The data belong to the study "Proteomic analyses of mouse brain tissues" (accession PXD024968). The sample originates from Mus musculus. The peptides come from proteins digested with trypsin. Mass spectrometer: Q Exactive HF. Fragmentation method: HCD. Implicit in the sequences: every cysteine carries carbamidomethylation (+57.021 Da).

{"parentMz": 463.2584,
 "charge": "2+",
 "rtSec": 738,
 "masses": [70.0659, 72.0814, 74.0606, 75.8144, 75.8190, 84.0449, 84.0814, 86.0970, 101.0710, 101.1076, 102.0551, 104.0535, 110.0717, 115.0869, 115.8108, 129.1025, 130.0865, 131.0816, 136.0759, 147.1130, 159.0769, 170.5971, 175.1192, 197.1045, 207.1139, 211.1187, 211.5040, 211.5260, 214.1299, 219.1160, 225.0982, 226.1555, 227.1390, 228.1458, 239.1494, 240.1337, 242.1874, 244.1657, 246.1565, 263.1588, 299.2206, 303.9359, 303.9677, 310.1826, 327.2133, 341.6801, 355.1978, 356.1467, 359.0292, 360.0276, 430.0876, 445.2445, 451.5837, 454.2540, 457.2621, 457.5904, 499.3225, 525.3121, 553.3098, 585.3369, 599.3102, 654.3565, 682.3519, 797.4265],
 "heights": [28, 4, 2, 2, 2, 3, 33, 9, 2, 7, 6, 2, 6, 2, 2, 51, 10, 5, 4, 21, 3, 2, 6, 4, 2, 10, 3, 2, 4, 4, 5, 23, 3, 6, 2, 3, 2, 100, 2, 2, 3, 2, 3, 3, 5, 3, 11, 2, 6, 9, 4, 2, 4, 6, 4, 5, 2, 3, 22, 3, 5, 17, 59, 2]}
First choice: ARVPEEPK
P(correct): 99%
Close rivals: nothing close
Modified residues: none | Formula: C40H68N12O13 | Mass error: -0.7 ppm | Share of listed intensity explained: 77% | Backbone bonds with an ion: 5 of 7 | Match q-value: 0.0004 | Species: Mus musculus | Stretches of unproven order: A1-R2, P4-E5
Annotated peaks: imm P (70.0659), imm V (72.0814), imm E-H2O (84.0449), imm K-NH3 (84.0814), imm K (101.1076), imm E (102.0551), y1-H2O (129.1025), y1-NH3 (130.0865), y1 (147.1130), b2-NH3 (211.1187), y2-H2O (226.1555), y2-NH3 (227.1390), b2 (228.1458), y2 (244.1657), a3 (299.2206), b3 (327.2133), b6++ (341.6801), y3-H2O (355.1978), internal PEE (356.1467), prec-H2O++ (454.2540), a5 (525.3121), b5 (553.3098), y5 (599.3102), a6 (654.3565), b6 (682.3519)